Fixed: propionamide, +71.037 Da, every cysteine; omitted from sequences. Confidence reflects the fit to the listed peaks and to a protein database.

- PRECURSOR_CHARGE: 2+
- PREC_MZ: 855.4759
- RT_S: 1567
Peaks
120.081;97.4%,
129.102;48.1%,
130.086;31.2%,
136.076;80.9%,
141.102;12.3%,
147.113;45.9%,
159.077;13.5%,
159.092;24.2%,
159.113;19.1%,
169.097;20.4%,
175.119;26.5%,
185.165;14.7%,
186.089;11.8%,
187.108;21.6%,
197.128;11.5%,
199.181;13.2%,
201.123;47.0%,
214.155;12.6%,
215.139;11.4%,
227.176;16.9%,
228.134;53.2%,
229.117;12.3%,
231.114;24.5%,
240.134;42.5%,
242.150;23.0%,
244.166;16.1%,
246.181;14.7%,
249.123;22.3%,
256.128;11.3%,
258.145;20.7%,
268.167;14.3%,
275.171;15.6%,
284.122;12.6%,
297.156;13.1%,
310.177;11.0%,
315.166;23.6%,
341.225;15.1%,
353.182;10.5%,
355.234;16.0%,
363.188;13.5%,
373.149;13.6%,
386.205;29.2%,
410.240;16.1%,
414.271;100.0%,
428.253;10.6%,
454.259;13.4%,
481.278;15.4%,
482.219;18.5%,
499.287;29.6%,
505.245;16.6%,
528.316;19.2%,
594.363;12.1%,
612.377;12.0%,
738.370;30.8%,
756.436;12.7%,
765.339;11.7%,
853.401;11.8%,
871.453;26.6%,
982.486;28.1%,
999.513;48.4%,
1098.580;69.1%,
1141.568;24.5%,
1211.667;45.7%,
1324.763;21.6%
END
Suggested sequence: ASVQLLVQDS[Formyl]LNPAVK, probability 85%
Modified residues: formylation on S10; Formula: C75H128N20O25; Calculated monoisotopic mass: 1708.9360 Da; Intensity explained: 48%; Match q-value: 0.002; Species: Homo sapiens; Order taken from the database: A1-S2, S10-L11, P13-A14
Assignments: 414.271 is y4 | 1098.580 is y10 | 999.513 is y9 | 129.102 is y1-H2O | 147.113 is y1 | 1211.667 is y11 | 240.134 is b3-H2O | 130.086 is y1-NH3 | 499.287 is b5 | 386.205 is b4 | 982.486 is y9-NH3 | 871.453 is y8 | 315.166 is int. SVQ | 1324.763 is y12 | 258.145 is b3 | 528.316 is y5 | 355.234 is int. QLL | 481.278 is b5-H2O | 246.181 is y2 | 268.167 is int. PAV | 159.077 is b2 | 297.156 is int. SVQ-H2O | 756.436 is y7 | 594.363 is b6-H2O | 612.377 is b6 | 428.253 is int. SVQL

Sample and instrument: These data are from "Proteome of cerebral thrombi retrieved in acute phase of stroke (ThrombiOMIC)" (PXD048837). Derived from Homo sapiens. The sample: material: cerebral thrombus; clinical group: acute ischemic stroke with large vessel occlusion; treatment: mechanical thrombectomy; extract: gel portion 130-40 kDa, in-gel tryptic digest. The digesting enzyme was trypsin. The instrument was Q Exactive, and the fragmentation method was HCD.